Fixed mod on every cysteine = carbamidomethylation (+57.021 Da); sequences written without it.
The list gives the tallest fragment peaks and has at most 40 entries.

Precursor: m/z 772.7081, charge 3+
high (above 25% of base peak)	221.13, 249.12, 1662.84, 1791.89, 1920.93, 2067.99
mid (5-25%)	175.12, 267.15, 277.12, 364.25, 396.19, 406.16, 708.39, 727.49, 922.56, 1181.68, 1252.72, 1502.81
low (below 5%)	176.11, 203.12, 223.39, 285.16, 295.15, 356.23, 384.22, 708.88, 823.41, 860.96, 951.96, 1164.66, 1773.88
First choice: TFFEECSYAGNAPDALLVRR - secure
Mods: only the fixed ones | Calculated monoisotopic mass: 2315.1005 Da | Bonds covered: 10 of 19 | Precursor neutral mass: 2315.102 Da | Stretches of unproven order: T1-F2, G10-D14, A15-R19
Annotated peaks: a2 (221.13) | y18 (2067.99) | b2 (249.12) | y16 (1791.89) | y17 (1920.93) | y15 (1662.84) | y14 (1502.81) | y6 (727.49) | int(FE) (277.12) | y12 (1252.72) | y13++ (708.39) | y1 (175.12) | y11 (1181.68) | int(FEE) (406.16) | y6++ (364.25) | b3 (396.19) | int(FF-CO) (267.15) | y8-NH3 (922.56) | y16-H2O (1773.88) | int(FF) (295.15) | y15-NH3++ (823.41) | y17-H2O++ (951.96) | y11-NH3 (1164.66)

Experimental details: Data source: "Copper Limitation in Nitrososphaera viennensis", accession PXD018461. This one is from Nitrososphaera viennensis EN76. Experimental condition: strain: EN76; material: cells; treatment: copper limitation (TETA chelator); time: 13 days; extract: TRIzol protein extract. The enzyme used for digestion was trypsin. Note that the instrument was Q Exactive Plus. Where isotope peaks gave a fragment's charge, it was converted to its singly charged m/z.